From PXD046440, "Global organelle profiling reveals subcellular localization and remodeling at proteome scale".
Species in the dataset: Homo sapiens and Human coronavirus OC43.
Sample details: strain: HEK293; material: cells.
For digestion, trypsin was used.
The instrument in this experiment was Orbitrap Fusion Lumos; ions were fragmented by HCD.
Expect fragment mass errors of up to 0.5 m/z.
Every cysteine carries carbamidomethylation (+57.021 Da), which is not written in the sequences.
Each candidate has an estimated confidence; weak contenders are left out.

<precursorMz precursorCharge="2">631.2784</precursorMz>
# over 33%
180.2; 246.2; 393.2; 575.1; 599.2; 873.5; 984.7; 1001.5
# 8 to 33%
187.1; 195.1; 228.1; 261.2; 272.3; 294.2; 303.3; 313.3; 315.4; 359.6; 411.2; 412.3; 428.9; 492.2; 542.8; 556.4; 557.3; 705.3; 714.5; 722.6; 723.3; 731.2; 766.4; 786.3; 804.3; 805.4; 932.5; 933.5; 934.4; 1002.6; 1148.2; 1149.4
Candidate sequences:
- IM(+15.99)QSDDYFAR (very strong)
Calculated mass: 1260.5445 Da
Share of listed intensity explained: 39%
Bonds covered: 7 of 9
Order taken from the database: A9-R10
Assigned peaks: y2-H2O = 228.1 | y2 = 246.2 | b2 = 261.2 | y3 = 393.2 | y4 = 556.4 | y9++ = 575.1 | y6 = 786.3 | y7 = 873.5 | y8 = 1001.5 | y8 iso1 = 1002.6